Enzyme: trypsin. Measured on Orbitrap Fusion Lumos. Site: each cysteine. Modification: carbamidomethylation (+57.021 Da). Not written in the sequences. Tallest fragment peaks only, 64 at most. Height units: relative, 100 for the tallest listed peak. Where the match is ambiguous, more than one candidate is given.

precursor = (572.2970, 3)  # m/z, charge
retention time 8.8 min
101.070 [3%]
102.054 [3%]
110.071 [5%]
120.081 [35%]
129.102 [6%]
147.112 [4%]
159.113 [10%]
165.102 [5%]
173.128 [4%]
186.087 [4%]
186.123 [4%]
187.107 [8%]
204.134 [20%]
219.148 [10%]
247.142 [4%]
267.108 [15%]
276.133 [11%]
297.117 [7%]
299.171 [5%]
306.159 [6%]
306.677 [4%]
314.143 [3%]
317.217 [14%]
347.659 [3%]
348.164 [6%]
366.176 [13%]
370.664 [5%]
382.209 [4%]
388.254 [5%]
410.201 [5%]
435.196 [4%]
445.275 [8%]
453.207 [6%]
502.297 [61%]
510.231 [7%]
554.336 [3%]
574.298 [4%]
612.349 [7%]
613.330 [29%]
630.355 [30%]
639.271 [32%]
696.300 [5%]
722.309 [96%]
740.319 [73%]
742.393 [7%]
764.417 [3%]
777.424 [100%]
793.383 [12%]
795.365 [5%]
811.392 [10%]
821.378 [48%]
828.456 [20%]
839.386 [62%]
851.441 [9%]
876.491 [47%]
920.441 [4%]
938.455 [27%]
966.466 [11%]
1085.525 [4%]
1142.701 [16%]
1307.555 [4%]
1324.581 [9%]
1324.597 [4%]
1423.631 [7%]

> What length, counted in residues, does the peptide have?
17 residues in total.

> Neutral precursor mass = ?
With 1.00728 as the proton mass, (m/z − 1.00728) × 3 = 1713.869 Da.

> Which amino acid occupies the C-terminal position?
K, that is, lysine.

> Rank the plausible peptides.
HEVSGETVVFQGGALGK [confident]

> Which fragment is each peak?
ion	m/z
y1	147.112
y2	204.134
y3	317.217
y3++	159.113
y4	388.254
y5	445.275
y6	502.297
y7	630.355
y8	777.424
y9	876.491
b2	267.108
b3	366.176
b4	453.207
b5	510.231
b6	639.271
b7	740.319
b7++	370.664
b8	839.386
b9	938.455
b10	1085.525
y1-H2O	129.102
y2-H2O	186.123
y2-NH3	187.107
y7-NH3	613.330
b3-H2O	348.164
b4-H2O	435.196
b7-H2O	722.309
b8-H2O	821.378
b9-H2O	920.441
a8	811.392
internal-QG	186.087
internal-VF-CO	219.148
internal-VF	247.142
internal-FQ	276.133
internal-GGAL	299.171
internal-QGGA	314.143
immonium Q	101.070
immonium E	102.054
immonium H	110.071
immonium F	120.081

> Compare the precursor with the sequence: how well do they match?
The expected m/z is 572.2968, making the error +0.3 ppm.

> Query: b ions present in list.
b2, b3, b4, b5, b6, b7, b8, b9 and b10.

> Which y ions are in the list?
y1, y2, y3, y4, y5, y6, y7, y8 and y9.

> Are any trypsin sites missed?
There are none.